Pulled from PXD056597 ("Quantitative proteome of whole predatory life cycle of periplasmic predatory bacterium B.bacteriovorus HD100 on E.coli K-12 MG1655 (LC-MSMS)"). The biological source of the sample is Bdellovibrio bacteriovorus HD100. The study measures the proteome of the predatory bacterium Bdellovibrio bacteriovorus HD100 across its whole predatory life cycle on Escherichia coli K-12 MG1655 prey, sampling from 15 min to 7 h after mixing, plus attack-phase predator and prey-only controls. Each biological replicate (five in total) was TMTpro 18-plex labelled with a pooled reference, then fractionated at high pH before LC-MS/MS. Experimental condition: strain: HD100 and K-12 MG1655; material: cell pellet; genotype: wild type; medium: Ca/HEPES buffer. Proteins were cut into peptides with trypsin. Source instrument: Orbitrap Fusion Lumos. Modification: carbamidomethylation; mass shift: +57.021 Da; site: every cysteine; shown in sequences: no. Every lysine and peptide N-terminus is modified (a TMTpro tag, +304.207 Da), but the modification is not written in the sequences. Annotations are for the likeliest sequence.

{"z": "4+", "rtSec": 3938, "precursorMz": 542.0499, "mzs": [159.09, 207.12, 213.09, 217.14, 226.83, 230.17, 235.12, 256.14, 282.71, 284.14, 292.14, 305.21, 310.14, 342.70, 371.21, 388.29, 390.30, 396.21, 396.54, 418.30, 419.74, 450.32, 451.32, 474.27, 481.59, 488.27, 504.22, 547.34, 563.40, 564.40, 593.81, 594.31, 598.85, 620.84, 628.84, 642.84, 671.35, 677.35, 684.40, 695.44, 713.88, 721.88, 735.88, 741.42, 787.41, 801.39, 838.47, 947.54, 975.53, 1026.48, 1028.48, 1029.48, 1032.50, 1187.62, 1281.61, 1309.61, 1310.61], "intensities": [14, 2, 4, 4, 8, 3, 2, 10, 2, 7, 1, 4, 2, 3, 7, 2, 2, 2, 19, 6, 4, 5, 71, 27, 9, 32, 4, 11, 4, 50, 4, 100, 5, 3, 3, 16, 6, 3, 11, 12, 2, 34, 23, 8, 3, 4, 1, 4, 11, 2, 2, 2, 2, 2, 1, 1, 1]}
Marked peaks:
mz,ion
451.32,y1+
564.40,y2+
282.71,y2++
695.44,y3+
418.30,b1+
547.34,b2+
684.40,b3+
342.70,b3++
741.42,b4+
371.21,b4++
838.47,b5+
419.74,b5++
975.53,b6+
488.27,b6++
1187.62,b8+
594.31,b8++
396.54,b8+++
642.84,b9++
735.88,b10++
801.39,b11++
390.30,a1+
947.54,a6+
207.12,int PH-CO
213.09,int PD
235.12,int PH
256.14,int PW-CO
284.14,int PW
292.14,int HGP
310.14,int PDP
159.09,imm W
305.21,intact tag
Shortlist:
1. LEHGPHPDPWMLK, 0.99
PTMs: only the fixed ones
Formula: C88[13C]14H155N21[15N]4O24S
Calculated monoisotopic mass: 2164.1749 Da
Explained intensity: 76%
Bonds covered: 11 of 12
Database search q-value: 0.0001
Protein match: Polyphosphate kinase (ppk, Q6MP55)
Residues: 287-299
Residues the ladder does not order: P7-D8